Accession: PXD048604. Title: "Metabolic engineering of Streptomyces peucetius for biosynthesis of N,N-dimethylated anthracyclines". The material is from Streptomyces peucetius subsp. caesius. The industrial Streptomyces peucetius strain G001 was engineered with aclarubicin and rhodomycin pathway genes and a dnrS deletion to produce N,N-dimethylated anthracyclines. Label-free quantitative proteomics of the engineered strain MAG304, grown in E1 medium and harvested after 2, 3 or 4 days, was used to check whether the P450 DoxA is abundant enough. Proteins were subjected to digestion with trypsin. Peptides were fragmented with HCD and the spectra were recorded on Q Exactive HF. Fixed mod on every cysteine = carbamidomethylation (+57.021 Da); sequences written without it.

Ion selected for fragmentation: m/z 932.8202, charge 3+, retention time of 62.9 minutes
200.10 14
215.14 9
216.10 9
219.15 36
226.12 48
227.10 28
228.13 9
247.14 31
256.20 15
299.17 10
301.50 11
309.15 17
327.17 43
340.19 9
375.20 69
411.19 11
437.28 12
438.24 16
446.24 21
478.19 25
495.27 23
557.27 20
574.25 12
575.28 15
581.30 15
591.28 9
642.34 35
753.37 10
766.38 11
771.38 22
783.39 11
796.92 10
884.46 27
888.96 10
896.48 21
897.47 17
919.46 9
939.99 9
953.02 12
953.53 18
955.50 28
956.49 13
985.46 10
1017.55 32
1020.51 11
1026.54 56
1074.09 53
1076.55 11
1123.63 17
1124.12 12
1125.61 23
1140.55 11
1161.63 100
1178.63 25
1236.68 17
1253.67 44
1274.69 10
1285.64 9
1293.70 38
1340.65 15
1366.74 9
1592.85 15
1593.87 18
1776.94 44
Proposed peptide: FVQAPQTFTPSPEIGAVAALEFGPHGK - 99%
PTMs: none
Formula: C130H194N32O37
Precursor error: +3.8 ppm
Cleavages seen: 16 of 26
Observed mass: 2795.439 Da
Fragment annotation: y4 (438.24) | y5 (495.27) | y6 (642.34) | y7 (771.38) | y8 (884.46) | y9 (955.50) | y10 (1026.54) | y11 (1125.61) | y13 (1253.67) | y14 (1366.74) | y16 (1592.85) | y16^2+ (796.92) | y18 (1776.94) | y18^2+ (888.96) | b2 (247.14) | b3 (375.20) | b4 (446.24) | b8 (919.46) | b9 (1020.51) | y7-H2O (753.37) | y12-H2O (1178.63) | a2 (219.15) | int. QA (200.10) | int. PQ (226.12) | int. PE (227.10) | int. VQ (228.13) | int. VQA (299.17) | int. PQT-H2O (309.15) | int. PQT (327.17) | int. PEI (340.19) | int. PSPE (411.19) | int. PQTFT (575.28)